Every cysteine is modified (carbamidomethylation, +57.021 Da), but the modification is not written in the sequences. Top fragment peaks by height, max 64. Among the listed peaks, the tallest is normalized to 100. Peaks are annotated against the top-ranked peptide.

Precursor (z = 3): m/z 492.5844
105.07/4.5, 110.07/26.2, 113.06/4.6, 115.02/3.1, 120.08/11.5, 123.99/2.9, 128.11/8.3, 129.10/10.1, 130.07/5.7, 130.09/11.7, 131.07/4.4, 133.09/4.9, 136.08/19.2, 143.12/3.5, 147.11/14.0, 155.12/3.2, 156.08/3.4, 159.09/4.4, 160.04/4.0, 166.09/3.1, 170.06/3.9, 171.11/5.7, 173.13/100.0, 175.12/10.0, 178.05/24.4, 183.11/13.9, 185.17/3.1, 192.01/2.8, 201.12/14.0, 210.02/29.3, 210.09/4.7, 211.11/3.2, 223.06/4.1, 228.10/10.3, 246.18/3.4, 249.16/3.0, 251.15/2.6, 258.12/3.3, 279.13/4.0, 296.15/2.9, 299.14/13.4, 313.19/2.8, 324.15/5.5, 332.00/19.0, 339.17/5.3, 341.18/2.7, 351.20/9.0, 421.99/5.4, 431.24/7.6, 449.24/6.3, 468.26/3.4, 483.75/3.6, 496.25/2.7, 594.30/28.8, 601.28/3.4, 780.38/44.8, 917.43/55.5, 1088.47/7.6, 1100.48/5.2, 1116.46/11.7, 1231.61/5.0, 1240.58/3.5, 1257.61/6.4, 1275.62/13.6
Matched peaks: {"175.12": "y1 +R", "431.24": "y3 +QQ", "594.30": "y4 +Y", "780.38": "y5 +W", "917.43": "y6 +H", "1275.62": "y10", "201.12": "b2 +SI", "601.28": "y9-NH3²⁺", "1257.61": "y10-H2O", "183.11": "b2-H2O", "341.18": "b4-H2O", "173.13": "a2", "143.12": "int(IG-CO)", "171.11": "int(IG)", "251.15": "int(IH)", "296.15": "int(HW-CO)", "324.15": "int(HW)", "110.07": "imm(H)", "136.08": "imm(Y)", "159.09": "imm(W)"}
Assignment: SIGTSIHWYQQR (99%)
Mods: none
Formula: C66H98N20O19
Precursor mass error: -0.2 ppm
Intensity explained: 55%
Cleavages seen: 6 of 11
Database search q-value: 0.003
Protein's organism: Mus musculus
Neutral mass: 1474.731 Da
Order not fixed by the main ion series: S1-I2, G3-I6

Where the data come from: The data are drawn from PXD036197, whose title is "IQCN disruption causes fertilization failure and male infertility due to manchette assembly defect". Biological source: Mus musculus. Experimental condition: strain: C57BL/6J; material: testis; time: 8 weeks of age; extract: calmodulin immunoprecipitation eluate. For digestion, trypsin was used. Acquisition instrument: Q Exactive HF. Where isotope peaks gave a fragment's charge, it was converted to its singly charged m/z.